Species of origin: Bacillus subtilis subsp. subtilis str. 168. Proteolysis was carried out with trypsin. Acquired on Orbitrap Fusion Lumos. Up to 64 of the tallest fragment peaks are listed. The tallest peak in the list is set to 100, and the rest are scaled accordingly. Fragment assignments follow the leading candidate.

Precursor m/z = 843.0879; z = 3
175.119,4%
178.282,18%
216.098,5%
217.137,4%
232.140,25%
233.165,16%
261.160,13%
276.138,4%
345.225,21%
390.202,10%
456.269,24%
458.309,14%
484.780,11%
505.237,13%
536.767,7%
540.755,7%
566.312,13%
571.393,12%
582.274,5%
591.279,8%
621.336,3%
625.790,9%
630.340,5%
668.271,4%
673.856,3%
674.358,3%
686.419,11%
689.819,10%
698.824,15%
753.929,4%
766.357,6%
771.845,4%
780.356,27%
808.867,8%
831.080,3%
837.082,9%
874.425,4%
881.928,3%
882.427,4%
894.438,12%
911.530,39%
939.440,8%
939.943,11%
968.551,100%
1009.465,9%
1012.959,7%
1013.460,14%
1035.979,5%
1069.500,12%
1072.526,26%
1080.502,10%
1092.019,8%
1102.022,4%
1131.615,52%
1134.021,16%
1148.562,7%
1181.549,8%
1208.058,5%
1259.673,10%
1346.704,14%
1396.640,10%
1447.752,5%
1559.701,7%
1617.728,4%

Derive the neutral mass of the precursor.
It comes to 2526.242 Da, via (m/z − 1.00728) × 3.

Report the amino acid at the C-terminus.
Arginine, written R.

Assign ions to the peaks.
m/z 175.119: y1
m/z 232.140: y2
m/z 345.225: y3
m/z 458.309: y4
m/z 571.393: y5
m/z 686.419: y6
m/z 911.530: y8
m/z 456.269: y8++
m/z 968.551: y9
m/z 484.780: y9++
m/z 1131.615: y10
m/z 566.312: y10++
m/z 1259.673: y11
m/z 630.340: y11++
m/z 1346.704: y12
m/z 673.856: y12++
m/z 1447.752: y13
m/z 276.138: b2
m/z 668.271: b5
m/z 894.438: b7
m/z 1009.465: b8
m/z 505.237: b8++
m/z 1080.502: b9
m/z 540.755: b9++
m/z 1181.549: b10
m/z 591.279: b10++
m/z 1396.640: b12
m/z 698.824: b12++
m/z 1559.701: b13
m/z 780.356: b13++
m/z 808.867: b14++
m/z 1092.019: b19++
m/z 1148.562: b20++
m/z 621.336: y11-H2O++
m/z 582.274: b10-H2O++
m/z 625.790: b11-H2O++
m/z 689.819: b12-H2O++
m/z 771.845: b13-NH3++
m/z 837.082: p-H2O+++
m/z 216.098: internal SQ
m/z 674.358: y12++ M+1

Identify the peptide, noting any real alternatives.
M[+15.9949]KYDNLLDATSQYGPQDLLLGR
Probability: 0.99

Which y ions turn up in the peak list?
y1, y2, y3, y4, y5, y6, y8, y9, y10, y11, y12 and y13.

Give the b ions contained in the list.
b2, b5, b7, b8, b9, b10, b12, b13, b14, b19 and b20.

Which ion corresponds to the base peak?
m/z 968.551 = y9; the last 9 residues (GPQDLLLGR), charge 1+.

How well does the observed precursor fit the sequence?
The theoretical m/z is 843.0881, which gives an error of -0.2 ppm.